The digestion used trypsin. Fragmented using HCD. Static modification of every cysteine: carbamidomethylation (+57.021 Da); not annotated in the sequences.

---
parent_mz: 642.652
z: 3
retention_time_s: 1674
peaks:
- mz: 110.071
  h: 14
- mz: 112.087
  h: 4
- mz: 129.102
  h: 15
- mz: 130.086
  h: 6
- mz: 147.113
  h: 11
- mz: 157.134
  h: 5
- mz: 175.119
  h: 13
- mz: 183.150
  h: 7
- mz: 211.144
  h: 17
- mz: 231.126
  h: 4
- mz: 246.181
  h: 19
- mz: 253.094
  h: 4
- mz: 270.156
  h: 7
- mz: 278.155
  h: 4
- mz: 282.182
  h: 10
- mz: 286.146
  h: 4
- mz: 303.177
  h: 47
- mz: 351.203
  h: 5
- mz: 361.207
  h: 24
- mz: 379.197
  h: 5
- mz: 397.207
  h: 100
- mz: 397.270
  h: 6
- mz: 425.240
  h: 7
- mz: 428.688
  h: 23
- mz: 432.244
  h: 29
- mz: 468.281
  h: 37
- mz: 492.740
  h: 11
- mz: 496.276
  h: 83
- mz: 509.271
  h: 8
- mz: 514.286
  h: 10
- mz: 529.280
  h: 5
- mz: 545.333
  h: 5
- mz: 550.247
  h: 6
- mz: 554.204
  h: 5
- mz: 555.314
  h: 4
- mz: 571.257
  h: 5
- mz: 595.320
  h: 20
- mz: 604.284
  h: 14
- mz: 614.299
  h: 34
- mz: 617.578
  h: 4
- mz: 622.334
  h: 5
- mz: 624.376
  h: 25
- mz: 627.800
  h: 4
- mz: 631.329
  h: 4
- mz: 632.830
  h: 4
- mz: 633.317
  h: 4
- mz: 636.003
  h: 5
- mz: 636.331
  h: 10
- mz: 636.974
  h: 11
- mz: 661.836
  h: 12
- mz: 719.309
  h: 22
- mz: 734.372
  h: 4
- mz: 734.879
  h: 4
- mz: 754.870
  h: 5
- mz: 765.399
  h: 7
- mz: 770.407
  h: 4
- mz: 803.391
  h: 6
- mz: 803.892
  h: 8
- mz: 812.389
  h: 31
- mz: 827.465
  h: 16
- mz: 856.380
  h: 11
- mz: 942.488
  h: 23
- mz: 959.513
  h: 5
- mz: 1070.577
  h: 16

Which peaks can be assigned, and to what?
175.119 y1+, 303.177 y2+, 604.284 y4+, 719.309 y5+, 856.380 y6+, 428.688 y6++, 492.740 y7++, 550.247 y8++, 827.465 b7+, 942.488 b8+, 1070.577 b9+, 661.836 b11++, 754.870 b12++, 812.389 b13++, 286.146 y2-NH3+, 595.320 b10-H2O++, 803.391 b13-H2O++, 636.974 precursor-NH3+++, 110.071 imm H, 112.087 imm R-NH3, 803.892 b13-H2O++ isotope

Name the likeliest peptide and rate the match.
IREILSDDKHDWDQR
Est. probability: 0.99
Not ruled out: none close

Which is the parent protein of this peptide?
CLIP-associating protein 2 (CLASP2, O75122, Homo sapiens), residues 95 to 109 (not unique: other genes encoding it, 1).

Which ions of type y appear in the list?
y1, y2, y4, y5, y6, y7 and y8.